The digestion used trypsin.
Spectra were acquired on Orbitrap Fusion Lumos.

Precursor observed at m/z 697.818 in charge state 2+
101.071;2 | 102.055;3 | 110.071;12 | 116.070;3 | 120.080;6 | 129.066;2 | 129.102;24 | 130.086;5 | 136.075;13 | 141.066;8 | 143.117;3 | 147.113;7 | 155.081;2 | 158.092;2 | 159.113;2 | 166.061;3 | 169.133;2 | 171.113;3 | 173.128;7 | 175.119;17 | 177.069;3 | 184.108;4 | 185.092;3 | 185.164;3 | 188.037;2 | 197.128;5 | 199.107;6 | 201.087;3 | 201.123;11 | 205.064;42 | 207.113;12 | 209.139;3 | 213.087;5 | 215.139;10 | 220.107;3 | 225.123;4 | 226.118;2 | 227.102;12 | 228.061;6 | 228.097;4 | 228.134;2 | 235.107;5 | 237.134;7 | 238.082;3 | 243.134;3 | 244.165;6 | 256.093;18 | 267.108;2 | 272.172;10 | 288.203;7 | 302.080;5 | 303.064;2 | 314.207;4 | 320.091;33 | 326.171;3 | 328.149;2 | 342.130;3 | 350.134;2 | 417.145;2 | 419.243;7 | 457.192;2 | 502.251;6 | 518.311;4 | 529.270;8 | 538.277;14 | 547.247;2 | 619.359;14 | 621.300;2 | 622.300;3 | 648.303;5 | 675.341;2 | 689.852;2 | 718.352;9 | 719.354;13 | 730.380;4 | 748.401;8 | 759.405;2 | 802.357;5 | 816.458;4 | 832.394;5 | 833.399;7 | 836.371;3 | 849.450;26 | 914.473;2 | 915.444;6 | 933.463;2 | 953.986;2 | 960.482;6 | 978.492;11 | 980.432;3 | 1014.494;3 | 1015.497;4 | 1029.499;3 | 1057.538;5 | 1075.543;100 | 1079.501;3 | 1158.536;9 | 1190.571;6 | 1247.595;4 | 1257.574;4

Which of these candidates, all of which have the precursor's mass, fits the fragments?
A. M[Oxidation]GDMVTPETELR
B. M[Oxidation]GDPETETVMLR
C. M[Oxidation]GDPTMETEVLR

B

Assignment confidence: very high, 99%
Fragment matches: imm(E) at 102.055, b2-CH4SO at 141.066, y1-NH3 at 158.092, y1 at 175.119, a2 at 177.069, int. DP-CO at 185.092, int. PE-CO at 199.107, b2 at 205.064, int. DP at 213.087, int. PE at 227.102, b3-CH4SO at 256.093, y2 at 288.203, b3-H2O at 302.080, b3 at 320.091, int. PET at 328.149, int. DPE at 342.130, b4 at 417.145, y3 at 419.243, int. PETE at 457.192, y4 at 518.311, y9-H2O^2 at 529.270, y9^2 at 538.277, y5 at 619.359, y6 at 748.401, y7 at 849.450, y8-H2O at 960.482, y8 at 978.492, y9-H2O at 1057.538, y9 at 1075.543, y10 at 1190.571, y11 at 1247.595
Likely interfering peptide: SIIVM[Oxidation]NPPYGER/2 at m/z 696.35, with b2 at 201.123, b3 at 314.207, y5 at 621.300, y6 at 718.352, y7 at 832.394